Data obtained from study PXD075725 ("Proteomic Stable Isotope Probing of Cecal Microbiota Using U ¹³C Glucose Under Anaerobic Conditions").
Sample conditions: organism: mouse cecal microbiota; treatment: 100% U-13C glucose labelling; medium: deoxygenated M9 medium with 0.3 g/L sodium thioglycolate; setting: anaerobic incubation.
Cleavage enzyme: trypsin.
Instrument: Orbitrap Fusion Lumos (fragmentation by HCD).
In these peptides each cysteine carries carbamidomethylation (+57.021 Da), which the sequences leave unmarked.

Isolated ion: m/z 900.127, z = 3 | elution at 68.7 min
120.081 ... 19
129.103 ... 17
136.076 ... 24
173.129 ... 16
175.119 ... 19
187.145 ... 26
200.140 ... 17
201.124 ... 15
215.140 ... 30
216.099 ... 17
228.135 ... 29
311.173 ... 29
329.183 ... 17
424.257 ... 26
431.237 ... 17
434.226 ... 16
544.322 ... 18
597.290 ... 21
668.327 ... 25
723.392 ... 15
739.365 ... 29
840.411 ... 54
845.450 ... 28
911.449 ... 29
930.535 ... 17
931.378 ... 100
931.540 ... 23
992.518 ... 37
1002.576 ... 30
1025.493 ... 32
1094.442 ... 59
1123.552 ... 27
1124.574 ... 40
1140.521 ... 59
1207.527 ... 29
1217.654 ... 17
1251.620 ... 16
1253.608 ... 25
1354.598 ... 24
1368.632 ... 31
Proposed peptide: ITPLHALNAASQLDLDNATAAYESAK
Estimated probability: 99%
Other candidates: none
Modified residues: none
Molecular formula: C117H188N32O41
Share of listed intensity explained: 60%
Backbone bonds with an ion: 13 of 25
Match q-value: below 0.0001
Precursor neutral mass: 2697.359 Da
Order taken from the database: I1-T2, P3-A9, S11-L13, E23-K26
Ions assigned:
120.081 ... 19 "?"
129.103 ... 17 "y1-H2O"
136.076 ... 24 "imm. Y"
173.129 ... 16 "?"
175.119 ... 19 "?"
187.145 ... 26 "a2"
200.140 ... 17 "y2-H2O"
201.124 ... 15 "y2-NH3"
215.140 ... 30 "b2"
216.099 ... 17 "int SQ"
228.135 ... 29 "int LN"
311.173 ... 29 "int SQL-H2O"
329.183 ... 17 "int SQL"
424.257 ... 26 "?"
431.237 ... 17 "?"
434.226 ... 16 "y4"
544.322 ... 18 "b5-H2O"
597.290 ... 21 "y5"
668.327 ... 25 "y6"
723.392 ... 15 "b14 2+"
739.365 ... 29 "y7"
840.411 ... 54 "y8"
845.450 ... 28 "?"
911.449 ... 29 "y9"
930.535 ... 17 "?"
931.378 ... 100 "?"
931.540 ... 23 "b9"
992.518 ... 37 "?"
1002.576 ... 30 "b10"
1025.493 ... 32 "y10"
1094.442 ... 59 "?"
1123.552 ... 27 "?"
1124.574 ... 40 "b22-NH3 2+"
1140.521 ... 59 "y11"
1207.527 ... 29 "?"
1217.654 ... 17 "?"
1251.620 ... 16 "?"
1253.608 ... 25 "y12"
1354.598 ... 24 "?"
1368.632 ... 31 "y13"